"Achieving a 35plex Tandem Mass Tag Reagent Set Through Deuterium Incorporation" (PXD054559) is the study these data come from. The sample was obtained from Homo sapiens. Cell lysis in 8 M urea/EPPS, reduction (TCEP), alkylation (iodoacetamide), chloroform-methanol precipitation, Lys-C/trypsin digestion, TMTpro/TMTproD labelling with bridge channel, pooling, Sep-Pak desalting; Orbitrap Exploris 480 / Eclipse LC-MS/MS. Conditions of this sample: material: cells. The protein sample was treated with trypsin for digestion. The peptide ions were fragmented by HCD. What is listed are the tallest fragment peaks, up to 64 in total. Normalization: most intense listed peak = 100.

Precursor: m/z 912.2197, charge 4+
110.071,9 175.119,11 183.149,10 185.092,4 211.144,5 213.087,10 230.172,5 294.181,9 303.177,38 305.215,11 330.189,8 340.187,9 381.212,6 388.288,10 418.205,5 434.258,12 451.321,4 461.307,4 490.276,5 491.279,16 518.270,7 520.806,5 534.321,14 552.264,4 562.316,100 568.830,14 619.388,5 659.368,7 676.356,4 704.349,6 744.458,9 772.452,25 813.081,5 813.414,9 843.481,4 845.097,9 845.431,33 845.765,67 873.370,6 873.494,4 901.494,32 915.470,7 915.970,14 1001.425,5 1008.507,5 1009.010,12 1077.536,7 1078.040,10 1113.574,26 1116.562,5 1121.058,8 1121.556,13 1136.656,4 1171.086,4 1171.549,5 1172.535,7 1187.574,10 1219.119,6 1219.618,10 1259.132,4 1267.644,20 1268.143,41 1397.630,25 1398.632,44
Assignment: [TMTpro]-EGAPIEPDPPVSHWK[TMTpro]PEAVQYYEDGAR
Estimated confidence: 0.99
Precursor error: +2.8 ppm
Explained intensity: 55%
Bond coverage: 15 of 26
Protein's organism: Homo sapiens
Observed mass: 3644.850 Da
Residues whose order the peaks leave open: P7-D8, P9-H13, P16-V19, Y21-E23, G25-A26
Labelled peaks: {"Imm-H": 110.07, "y1": 175.12, "int PI-CO": 183.15, "int PD-CO": 185.09, "int PI": 211.14, "int PD": 213.09, "int PPV": 294.18, "y3": 303.18, "intact tag": 305.22, "int PIE": 340.19, "int PPVS": 381.21, "y4": 418.21, "b1": 434.26, "b2": 491.28, "int PPVSH": 518.27, "a3": 534.32, "int PIEPD": 552.26, "b3": 562.32, "int WK[TMTpro]": 619.39, "b4": 659.37, "int PPVSHW": 704.35, "a5": 744.46, "b5": 772.45, "int SHWK[TMTpro]": 843.48, "y19^3": 845.10, "y7": 873.37, "a6": 873.49, "b6": 901.49, "y13^2": 915.47, "y13^2 isotope": 915.97, "y8": 1001.43, "y14^2": 1008.51, "b8": 1113.57, "y12": 1397.63}